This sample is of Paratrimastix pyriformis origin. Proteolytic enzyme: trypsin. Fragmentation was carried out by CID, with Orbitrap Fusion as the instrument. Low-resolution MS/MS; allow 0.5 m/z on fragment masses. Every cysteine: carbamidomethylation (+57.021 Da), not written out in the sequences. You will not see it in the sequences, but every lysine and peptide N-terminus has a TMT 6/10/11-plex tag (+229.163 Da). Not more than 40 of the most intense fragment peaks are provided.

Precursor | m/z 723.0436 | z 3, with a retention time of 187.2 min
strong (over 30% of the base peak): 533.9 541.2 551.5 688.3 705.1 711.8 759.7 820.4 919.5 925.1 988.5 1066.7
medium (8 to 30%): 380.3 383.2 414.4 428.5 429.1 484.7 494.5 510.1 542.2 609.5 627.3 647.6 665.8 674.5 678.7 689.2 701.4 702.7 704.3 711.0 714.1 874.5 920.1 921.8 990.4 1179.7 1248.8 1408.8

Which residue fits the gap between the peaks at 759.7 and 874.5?
The residue mass of aspartate (D) is 115.0, which matches the gap of 114.8.

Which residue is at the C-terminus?
R, that is, arginine.

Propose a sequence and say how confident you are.
LAAYGDVFINDAFGTAHR
Est. probability: 99%

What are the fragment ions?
[(988.5, "y9+"), (919.5, "b7+"), (1066.7, "b8+"), (533.9, "b8++"), (820.4, "b6+"), (688.3, "y6+"), (541.2, "y5+"), (705.1, "b11++"), (551.5, "y10++"), (759.7, "y7+"), (689.2, "y6+ M+1"), (380.3, "y7++"), (874.5, "y8+"), (1179.7, "b9+"), (383.2, "y3+"), (414.4, "b2+"), (674.5, "y12++"), (1248.8, "y11+"), (1408.8, "b11+"), (647.6, "b10++"), (542.2, "y5+ M+1")]

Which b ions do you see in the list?
b2, b6, b7, b8, b9, b10 and b11.